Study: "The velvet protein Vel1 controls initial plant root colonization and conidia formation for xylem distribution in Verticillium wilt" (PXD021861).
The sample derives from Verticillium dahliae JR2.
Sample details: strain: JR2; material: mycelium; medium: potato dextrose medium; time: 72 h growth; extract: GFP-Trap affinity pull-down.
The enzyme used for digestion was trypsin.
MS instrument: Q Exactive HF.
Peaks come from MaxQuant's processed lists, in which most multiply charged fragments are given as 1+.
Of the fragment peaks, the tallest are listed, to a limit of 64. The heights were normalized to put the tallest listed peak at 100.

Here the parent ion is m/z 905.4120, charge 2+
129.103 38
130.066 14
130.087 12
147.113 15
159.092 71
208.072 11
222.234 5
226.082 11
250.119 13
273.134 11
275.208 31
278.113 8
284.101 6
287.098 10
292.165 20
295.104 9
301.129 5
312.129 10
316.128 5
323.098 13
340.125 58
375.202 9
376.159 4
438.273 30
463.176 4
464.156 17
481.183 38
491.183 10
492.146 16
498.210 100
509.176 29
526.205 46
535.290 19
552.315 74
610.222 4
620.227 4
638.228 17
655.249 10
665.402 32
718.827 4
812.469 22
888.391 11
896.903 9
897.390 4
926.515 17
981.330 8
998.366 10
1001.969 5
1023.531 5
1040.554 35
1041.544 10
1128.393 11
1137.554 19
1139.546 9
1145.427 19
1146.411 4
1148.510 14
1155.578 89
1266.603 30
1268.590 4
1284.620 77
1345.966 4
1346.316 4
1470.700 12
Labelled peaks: 147.11 (y1+), 275.21 (y2+), 438.27 (y3+), 552.32 (y4+), 665.40 (y5+), 812.47 (y6+), 926.52 (y7+), 1040.55 (y8+), 1155.58 (y9+), 1284.62 (y10+), 1470.70 (y11+), 226.08 (b2+), 340.13 (b3+), 526.21 (b4+), 655.25 (b5+), 998.37 (b8+), 1145.43 (b9+), 129.10 (y1-H2O+), 130.09 (y1-NH3+), 535.29 (y4-NH3+), 1023.53 (y8-NH3+), 1137.55 (y9-H2O+), 1266.60 (y10-H2O+), 208.07 (b2-H2O+), 323.10 (b3-NH3+), 509.18 (b4-NH3+), 638.23 (b5-NH3+), 981.33 (b8-NH3+), 1128.39 (b9-NH3+), 312.13 (a3+), 498.21 (a4+), 896.90 (precursor-NH3++), 250.12 (internal NY-CO), 273.13 (internal NW-CO), 278.11 (internal NY), 292.17 (internal YK), 301.13 (internal NW), 316.13 (internal WE), 375.20 (internal NFI), 159.09 (immonium W)
Ranking:
1) [-17.0265]-QNNWEDNNFINYKK (99%)
PTMs: cyclisation to pyroglutamate on the N-terminus; Theoretical neutral mass: 1808.8118 Da; Mass error: -1.3 ppm; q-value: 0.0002; Precursor neutral mass: 1808.809 Da; Order not shown by the fragments: Q1-N2